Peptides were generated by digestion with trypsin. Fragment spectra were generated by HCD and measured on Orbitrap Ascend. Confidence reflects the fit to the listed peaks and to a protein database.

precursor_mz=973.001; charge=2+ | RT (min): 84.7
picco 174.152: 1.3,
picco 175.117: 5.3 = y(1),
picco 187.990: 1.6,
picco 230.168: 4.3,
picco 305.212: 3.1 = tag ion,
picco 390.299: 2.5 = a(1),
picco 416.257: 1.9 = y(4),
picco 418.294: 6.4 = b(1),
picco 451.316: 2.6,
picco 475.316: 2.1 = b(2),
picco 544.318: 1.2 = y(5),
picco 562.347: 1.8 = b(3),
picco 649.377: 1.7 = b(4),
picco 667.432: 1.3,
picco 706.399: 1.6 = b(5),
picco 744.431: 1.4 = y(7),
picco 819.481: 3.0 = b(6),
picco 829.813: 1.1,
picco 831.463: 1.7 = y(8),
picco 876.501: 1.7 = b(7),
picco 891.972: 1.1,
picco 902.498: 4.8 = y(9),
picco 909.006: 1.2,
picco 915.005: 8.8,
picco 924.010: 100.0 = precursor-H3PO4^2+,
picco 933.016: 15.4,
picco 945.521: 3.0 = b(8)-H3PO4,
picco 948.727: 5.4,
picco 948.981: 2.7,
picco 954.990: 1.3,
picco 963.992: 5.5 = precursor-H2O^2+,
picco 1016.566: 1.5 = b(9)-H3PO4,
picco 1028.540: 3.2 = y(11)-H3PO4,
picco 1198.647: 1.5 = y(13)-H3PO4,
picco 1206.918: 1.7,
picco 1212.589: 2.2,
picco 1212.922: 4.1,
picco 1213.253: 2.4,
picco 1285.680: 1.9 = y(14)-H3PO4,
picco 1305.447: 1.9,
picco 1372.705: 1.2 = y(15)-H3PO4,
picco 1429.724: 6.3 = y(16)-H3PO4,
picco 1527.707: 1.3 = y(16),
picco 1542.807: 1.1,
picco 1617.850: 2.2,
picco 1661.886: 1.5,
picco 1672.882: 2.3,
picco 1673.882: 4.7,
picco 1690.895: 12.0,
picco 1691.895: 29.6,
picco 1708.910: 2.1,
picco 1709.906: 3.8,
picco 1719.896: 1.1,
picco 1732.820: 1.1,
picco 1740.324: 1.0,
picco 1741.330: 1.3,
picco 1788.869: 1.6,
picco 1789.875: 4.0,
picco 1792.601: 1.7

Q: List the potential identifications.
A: [+304.2071]-LGSSGLGS[+79.9663]ASSIQAAVR
ID confidence: almost certain